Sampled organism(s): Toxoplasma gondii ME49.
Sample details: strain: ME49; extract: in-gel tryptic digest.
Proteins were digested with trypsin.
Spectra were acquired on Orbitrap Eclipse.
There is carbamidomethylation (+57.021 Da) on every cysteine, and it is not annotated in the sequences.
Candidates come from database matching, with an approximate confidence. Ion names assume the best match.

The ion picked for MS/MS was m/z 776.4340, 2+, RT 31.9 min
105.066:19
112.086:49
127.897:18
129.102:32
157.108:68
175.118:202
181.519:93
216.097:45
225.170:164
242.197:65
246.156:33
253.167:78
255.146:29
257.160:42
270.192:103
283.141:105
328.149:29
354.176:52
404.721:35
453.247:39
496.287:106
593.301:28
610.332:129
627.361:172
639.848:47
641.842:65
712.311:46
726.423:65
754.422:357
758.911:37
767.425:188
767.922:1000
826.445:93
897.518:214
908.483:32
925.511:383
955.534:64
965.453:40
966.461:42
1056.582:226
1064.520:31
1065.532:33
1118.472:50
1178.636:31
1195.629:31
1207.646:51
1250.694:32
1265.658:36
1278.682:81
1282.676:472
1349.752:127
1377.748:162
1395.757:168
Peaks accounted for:
  112.086 imm(R-NH3)
  157.108 y1-H2O+
  175.118 y1+
  242.197 a2+
  253.167 b2-NH3+
  257.160 y2-NH3+
  270.192 b2+
  283.141 internal-PGQ
  328.149 internal-PET
  354.176 internal-PGQA
  404.721 b7-H2O++
  453.247 internal-PGQAV
  496.287 b4+
  610.332 y6-NH3+
  627.361 y6+
  639.848 b12++
  641.842 y12++
  726.423 y7+
  767.425 p-H2O++
  767.922 p-NH3++
  826.445 b7+
  897.518 a8+
  908.483 b8-NH3+
  925.511 b8+
  955.534 y9+
  1056.582 y10+
  1207.646 b11+
  1250.694 a12+
  1265.658 y12-NH3+
  1278.682 b12+
  1282.676 y12+
  1349.752 a13+
  1377.748 b13+
  1395.757 y13+
Proposed sequence: RLPETTQVPGQAVR
Probability: 99%
Modifications: none
Formula: C66H114N22O21
Calculated monoisotopic mass: 1550.8529 Da
Intensity explained: 80%
Backbone bonds with an ion: 9 of 13
Protein: Helicase associated domain (Ha2) protein (TGME49_318440, A0A125YMN8)
Protein positions: 167-180
Taxon: Toxoplasma gondii
Precursor neutral mass: 1550.853 Da
Order not shown by the fragments: P3-E4, T6-Q7, P9-Q11